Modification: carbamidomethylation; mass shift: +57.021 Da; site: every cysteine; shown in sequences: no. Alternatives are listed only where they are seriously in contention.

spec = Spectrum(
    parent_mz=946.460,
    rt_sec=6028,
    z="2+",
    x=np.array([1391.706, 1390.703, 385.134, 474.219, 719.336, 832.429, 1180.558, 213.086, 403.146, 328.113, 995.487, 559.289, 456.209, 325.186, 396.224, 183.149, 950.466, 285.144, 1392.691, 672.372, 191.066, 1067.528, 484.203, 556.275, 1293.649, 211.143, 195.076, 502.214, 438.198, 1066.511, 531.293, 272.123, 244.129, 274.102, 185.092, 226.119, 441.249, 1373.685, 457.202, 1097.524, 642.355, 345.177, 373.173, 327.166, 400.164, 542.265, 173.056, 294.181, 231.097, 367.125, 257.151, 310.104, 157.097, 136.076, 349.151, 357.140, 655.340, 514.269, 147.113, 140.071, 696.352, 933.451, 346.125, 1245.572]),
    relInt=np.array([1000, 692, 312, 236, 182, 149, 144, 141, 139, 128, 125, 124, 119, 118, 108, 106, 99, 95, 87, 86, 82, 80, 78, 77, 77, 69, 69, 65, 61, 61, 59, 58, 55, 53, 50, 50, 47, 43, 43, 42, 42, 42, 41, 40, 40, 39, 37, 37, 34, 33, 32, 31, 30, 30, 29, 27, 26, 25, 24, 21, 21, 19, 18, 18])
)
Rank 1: ETN[+0.9840]GVPLNAYIYDFFK
Estimated confidence: confident, 99%
Formula: C90H126N18O27; Calculated mass: 1890.9040 Da; Intensity explained: 75%; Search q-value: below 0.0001; From protein: DEAD/DEAH box helicase (SMACR_01134, A0A8S8ZM46); Protein's organism: Sordaria macrospora; Order not shown by the fragments: E1-T2, N8-A9
Identified fragments:
1391.706 y11 13C
1390.703 y11
385.134 b4-18
474.219 a5
719.336 y5
832.429 y6
1180.558 y9
213.086 b2-18
403.146 b4
328.113 b3-18
995.487 y7
559.289 internal-PLNAY
325.186 internal-PLN
396.224 internal-PLNA
183.149 internal-PL-28
672.372 internal-PLNAYI
484.203 b5-18
556.275 y4
1293.649 y10
211.143 internal-PL
502.214 b5
272.123 internal-N[+0.9840]GV
274.102 internal-TN[+0.9840]G
441.249 y3
1373.685 y11-17
373.173 internal-TN[+0.9840]GV
173.056 internal-N[+0.9840]G
294.181 y2
231.097 b2
157.097 internal-GV
136.076 imm(Y)
349.151 internal-NAY
147.113 y1
346.125 b3

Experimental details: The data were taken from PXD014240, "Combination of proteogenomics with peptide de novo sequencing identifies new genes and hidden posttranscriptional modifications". The sample analysed here came from Sordaria macrospora. Conditions of this sample: strain: R19027 (wild type); genotype: wild type; genome: PRJNA391581; material: mycelium; time: 7 days; medium: BMM liquid medium; method: trypsin digestion, pH 8. Proteins were cut into peptides with trypsin.